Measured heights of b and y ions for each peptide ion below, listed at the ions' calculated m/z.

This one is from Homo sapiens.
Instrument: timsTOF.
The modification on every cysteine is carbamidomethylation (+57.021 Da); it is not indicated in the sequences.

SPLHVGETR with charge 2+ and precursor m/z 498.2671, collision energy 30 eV
276.167 50 y_2
405.209 74 y_3
435.235 59 b_4
462.231 69 y_4
534.303 53 b_5
561.299 100 y_5
698.358 70 y_6
720.367 60 b_7
811.442 94 y_7

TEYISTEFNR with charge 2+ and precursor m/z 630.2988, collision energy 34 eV
394.161 43 b_3
436.230 17 y_3
507.245 23 b_4
565.273 33 y_4
666.321 9 y_5
753.353 100 y_6
866.437 11 y_7
1029.500 21 y_8

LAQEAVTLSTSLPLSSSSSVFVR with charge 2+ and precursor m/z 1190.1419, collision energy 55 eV
421.256 76 y_3
442.230 49 b_4
513.267 88 b_5
520.324 27 y_4
607.356 39 y_5
612.335 67 b_6
694.388 43 y_6
713.383 20 b_7
781.420 100 y_7
826.467 64 b_8
868.452 18 y_8
913.499 22 b_9
955.484 80 y_9
1101.579 51 b_11
1165.621 27 y_11
1214.663 49 b_12
1278.705 34 y_12
1466.785 76 y_14

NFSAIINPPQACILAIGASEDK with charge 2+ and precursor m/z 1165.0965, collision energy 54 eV
262.119 31 b_2
533.272 47 b_5
606.273 27 y_6
646.356 32 b_6
719.357 19 y_7
760.399 30 b_7
790.394 39 y_8
857.452 51 b_8
903.478 100 y_9
1016.562 63 y_10

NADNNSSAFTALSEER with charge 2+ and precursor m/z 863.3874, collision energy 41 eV
301.114 94 b_3
415.157 100 b_4
520.236 63 y_4
529.200 76 b_5
616.232 46 b_6
633.320 30 y_5
704.357 87 y_6
805.405 100 y_7
952.473 57 y_8
1022.417 77 b_10
1023.511 30 y_9
1110.543 96 y_10

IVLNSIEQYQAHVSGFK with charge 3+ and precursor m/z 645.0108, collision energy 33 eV
294.181 32 y_2
351.203 61 y_3
438.235 66 y_4
518.764 57 y_9^2
527.319 38 b_5
537.303 48 y_5
582.793 46 y_10^2
640.403 26 b_6
647.315 33 y_11^2
674.362 33 y_6
703.857 35 y_12^2
745.399 52 y_7
747.373 40 y_13^2
748.399 37 b_13^2
769.445 21 b_7
804.394 36 y_14^2
820.426 45 b_15^2
860.936 100 y_15^2
873.458 83 y_8
897.504 31 b_8
910.471 5 y_16^2
1036.521 28 y_9
1164.580 33 y_10
1293.622 18 y_11

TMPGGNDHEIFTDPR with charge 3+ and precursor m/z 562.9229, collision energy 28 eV
272.172 100 y_2
488.246 11 y_4
635.315 8 y_5
650.785 19 b_12^2
650.799 13 y_11^2
679.310 12 y_12^2
708.298 19 b_13^2
727.837 72 y_13^2
748.399 23 y_6
877.441 10 y_7
1014.500 10 y_8
1052.447 5 b_10